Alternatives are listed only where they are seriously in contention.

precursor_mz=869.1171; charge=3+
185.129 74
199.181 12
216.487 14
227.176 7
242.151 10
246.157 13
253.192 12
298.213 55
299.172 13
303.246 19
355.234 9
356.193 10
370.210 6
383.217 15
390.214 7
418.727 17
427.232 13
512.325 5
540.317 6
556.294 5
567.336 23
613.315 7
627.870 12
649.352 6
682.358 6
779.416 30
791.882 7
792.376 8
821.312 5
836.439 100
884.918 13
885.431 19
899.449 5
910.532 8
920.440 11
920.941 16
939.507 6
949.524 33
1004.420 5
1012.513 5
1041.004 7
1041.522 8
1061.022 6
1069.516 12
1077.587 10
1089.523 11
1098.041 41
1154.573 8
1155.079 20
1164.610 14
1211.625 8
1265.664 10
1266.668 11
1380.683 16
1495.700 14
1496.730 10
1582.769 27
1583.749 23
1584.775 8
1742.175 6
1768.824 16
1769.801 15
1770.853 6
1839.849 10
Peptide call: IALLGGGK[+56.0262]AWSDDTSQLGPDK[+56.0262]HAR
Estimated confidence: good
Runners-up: nothing close
Modified residues: propionylation on K8 and propionylation on K21; Formula: C114H181N33O37; Calculated mass: 2604.3296 Da; Error: -0.1 ppm; Source protein: General transcription factor IIH subunit 4 (GTF2H4, Q92759); Protein positions: 120-143; Organism: Homo sapiens; Precursor neutral mass: 2604.329 Da; Order not shown by the fragments: I1-A2, A23-R24
Fragment ions:
mz,ion
246.157,y2
383.217,y3
567.336,y4
682.358,y5
779.416,y6
390.214,y6++
836.439,y7
418.727,y7++
949.524,y8
1077.587,y9
1164.610,y10
1265.664,y11
1380.683,y12
1495.700,y13
1582.769,y14
791.882,y14++
1768.824,y15
884.918,y15++
1839.849,y16
920.440,y16++
1012.513,y17++
1041.004,y18++
1069.516,y19++
1098.041,y20++
1154.573,y21++
185.129,b2
298.213,b3
1061.022,y19-NH3++
1089.523,y20-NH3++
199.181,LL-CO internal
227.176,LL internal
242.151,GK[+56.0262] internal
299.172,GGK[+56.0262] internal
355.234,ALLG internal
356.193,GGGK[+56.0262] internal
370.210,GGK[+56.0262]A internal
792.376,y14++ iso1
920.941,y16++ iso1
1155.079,y21++ iso1
1266.668,y11 iso1

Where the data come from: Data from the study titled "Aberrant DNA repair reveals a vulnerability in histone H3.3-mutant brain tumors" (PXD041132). The sample is from Homo sapiens. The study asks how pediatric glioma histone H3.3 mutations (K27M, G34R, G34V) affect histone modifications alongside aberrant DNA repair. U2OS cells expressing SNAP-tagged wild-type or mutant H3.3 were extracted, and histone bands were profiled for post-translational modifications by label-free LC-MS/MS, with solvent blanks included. The sample: strain: U2OS; material: cells (histone gel bands from total extract). Protein digestion was performed with trypsin. The spectra come from Q Exactive HF, and fragmentation was by HCD.